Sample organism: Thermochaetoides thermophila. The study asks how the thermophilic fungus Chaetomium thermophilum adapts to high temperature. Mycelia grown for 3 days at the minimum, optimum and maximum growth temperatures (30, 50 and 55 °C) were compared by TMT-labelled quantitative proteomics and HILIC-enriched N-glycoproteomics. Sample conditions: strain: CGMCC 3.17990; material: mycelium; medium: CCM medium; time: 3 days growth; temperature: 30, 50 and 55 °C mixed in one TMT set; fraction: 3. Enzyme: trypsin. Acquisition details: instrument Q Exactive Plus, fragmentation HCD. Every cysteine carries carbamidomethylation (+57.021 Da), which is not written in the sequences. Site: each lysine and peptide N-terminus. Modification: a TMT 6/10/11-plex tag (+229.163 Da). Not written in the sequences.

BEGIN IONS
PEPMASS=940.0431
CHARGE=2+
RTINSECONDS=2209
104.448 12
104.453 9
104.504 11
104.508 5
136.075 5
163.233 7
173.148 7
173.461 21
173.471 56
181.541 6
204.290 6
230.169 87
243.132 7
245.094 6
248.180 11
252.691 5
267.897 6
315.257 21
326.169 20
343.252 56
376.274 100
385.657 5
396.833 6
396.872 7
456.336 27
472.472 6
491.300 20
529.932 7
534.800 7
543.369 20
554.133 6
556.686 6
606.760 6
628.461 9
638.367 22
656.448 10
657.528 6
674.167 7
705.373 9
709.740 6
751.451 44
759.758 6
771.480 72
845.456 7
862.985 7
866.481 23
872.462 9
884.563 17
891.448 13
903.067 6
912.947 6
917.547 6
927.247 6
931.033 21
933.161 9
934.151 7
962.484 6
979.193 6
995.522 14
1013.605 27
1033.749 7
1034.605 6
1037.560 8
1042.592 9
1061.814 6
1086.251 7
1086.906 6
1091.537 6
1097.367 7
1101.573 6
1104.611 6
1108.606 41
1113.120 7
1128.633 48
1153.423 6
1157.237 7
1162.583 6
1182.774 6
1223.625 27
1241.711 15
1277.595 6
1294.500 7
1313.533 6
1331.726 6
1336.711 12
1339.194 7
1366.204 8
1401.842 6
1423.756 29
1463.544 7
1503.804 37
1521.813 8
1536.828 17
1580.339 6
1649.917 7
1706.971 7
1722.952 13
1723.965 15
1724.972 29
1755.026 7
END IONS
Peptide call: LLSLDLEDLFDK
Estimated probability: 99%
Mods: only the fixed ones
Chemical formula: C81[13C]8H145N15[15N]2O26
Precursor error: -2.1 ppm
Intensity explained: 57%
Cleavages seen: 11 of 11
Protein match: Acetyltransferase-like protein (CTHT_0064420, G0SEN9)
Protein positions: 61-72
Protein's organism: Chaetomium thermophilum
Observed mass: 1878.072 Da
Peaks accounted for:
230.169 → tag ion
243.132 → int LE
315.257 → a1
343.252 → b1
376.274 → y1
456.336 → b2
491.300 → y2
543.369 → b3
628.461 → a4
638.367 → y3
656.448 → b4
751.451 → y4
771.480 → b5
866.481 → y5
884.563 → b6
931.033 → parent-H2O++
995.522 → y6
1013.605 → b7
1108.606 → y7
1128.633 → b8
1223.625 → y8
1241.711 → b9
1336.711 → y9
1423.756 → y10
1503.804 → b11
1536.828 → y11